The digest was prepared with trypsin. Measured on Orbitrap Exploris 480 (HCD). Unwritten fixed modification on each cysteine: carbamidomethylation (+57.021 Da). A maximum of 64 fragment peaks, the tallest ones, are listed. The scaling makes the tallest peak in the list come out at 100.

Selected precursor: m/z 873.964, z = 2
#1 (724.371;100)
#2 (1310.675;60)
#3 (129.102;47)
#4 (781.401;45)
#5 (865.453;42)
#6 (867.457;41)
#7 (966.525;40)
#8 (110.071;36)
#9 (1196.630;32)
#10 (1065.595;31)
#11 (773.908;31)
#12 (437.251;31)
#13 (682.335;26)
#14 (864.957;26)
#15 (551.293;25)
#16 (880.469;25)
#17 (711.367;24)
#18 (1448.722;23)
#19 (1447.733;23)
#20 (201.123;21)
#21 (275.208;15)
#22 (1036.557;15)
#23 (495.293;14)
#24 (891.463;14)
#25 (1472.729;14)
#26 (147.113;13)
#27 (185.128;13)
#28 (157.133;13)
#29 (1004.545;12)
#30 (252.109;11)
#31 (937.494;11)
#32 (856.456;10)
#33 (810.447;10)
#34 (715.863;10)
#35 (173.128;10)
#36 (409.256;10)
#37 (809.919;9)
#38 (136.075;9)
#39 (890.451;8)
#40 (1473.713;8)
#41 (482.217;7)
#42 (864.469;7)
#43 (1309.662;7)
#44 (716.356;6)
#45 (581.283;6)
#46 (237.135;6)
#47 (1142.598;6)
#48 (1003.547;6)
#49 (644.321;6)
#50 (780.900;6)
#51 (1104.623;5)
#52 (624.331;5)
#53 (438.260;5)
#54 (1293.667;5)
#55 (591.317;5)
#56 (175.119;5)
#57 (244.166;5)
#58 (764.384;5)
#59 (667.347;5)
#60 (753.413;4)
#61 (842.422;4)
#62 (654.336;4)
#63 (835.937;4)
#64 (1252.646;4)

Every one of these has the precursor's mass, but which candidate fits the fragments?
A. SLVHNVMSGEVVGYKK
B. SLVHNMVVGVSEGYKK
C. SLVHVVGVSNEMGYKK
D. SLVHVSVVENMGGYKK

Option B, SLVHNMVVGVSEGYKK. Compare the matched b and y ions: 16 for A, 24 for B, 12 for C and 12 for D.

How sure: confident, 99%
Annotated peaks: y1 (147.11); y2 (275.21); y4 (495.29); y5 (624.33); y6 (711.37); y8 (867.46); y9 (966.53); y10 (1065.60); y11 (1196.63); y12 (1310.68); y13 (1447.73); y13(2+) (724.37); y14(2+) (773.91); b2 (201.12); b4 (437.25); b5 (551.29); b6 (682.34); b7 (781.40); b8 (880.47); b9 (937.49); b10 (1036.56); b12 (1252.65); b13 (1309.66); b14 (1472.73); y1-18 (129.10); y13-17(2+) (715.86); b7-17 (764.38); a2 (173.13); a4 (409.26); a6 (654.34); parent-18(2+) (864.96); parent-17(2+) (865.45); int(VH) (237.14); int(HN) (252.11); int(VHNM) (482.22); immonium H (110.07); immonium Y (136.08)